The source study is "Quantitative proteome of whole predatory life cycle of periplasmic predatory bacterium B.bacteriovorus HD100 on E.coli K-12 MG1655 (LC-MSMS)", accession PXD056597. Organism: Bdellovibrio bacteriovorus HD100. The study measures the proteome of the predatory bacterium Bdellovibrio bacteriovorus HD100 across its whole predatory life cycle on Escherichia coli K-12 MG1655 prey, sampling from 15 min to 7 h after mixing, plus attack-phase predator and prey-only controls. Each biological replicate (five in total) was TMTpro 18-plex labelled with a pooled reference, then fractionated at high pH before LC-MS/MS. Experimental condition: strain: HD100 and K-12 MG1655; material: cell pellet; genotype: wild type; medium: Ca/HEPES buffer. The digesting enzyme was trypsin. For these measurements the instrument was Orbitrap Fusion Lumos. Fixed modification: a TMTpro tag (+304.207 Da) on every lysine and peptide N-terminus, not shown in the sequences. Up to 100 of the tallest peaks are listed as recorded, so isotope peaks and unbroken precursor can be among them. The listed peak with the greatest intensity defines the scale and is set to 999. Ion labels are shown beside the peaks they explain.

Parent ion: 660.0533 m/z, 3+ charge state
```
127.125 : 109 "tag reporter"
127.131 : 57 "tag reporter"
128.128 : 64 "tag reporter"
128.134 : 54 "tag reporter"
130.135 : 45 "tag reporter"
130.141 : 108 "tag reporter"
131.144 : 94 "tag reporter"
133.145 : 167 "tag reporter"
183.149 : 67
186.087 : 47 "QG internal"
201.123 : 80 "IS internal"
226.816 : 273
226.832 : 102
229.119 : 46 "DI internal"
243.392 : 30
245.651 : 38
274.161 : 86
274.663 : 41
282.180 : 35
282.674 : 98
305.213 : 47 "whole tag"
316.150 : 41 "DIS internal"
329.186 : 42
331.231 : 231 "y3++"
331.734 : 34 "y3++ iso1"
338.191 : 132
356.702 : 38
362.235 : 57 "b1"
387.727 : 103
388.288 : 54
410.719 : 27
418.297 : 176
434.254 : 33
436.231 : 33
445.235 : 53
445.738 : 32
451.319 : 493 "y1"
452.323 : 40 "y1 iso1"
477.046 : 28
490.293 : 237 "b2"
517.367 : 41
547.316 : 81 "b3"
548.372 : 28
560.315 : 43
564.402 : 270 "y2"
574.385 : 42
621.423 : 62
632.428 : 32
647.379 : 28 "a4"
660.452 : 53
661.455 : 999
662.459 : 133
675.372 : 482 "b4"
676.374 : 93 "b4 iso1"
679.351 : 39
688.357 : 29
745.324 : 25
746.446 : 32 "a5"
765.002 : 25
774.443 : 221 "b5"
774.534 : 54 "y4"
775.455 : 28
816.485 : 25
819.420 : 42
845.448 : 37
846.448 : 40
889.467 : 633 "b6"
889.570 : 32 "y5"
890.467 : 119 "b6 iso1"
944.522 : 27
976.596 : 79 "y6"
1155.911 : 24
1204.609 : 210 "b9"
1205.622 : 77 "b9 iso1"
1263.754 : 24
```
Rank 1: GQGQVDISDLPLK
Match confidence: 0.50
Could also be: GQGQVDISDLPIK [0.50]
Neutral mass: 1977.138 Da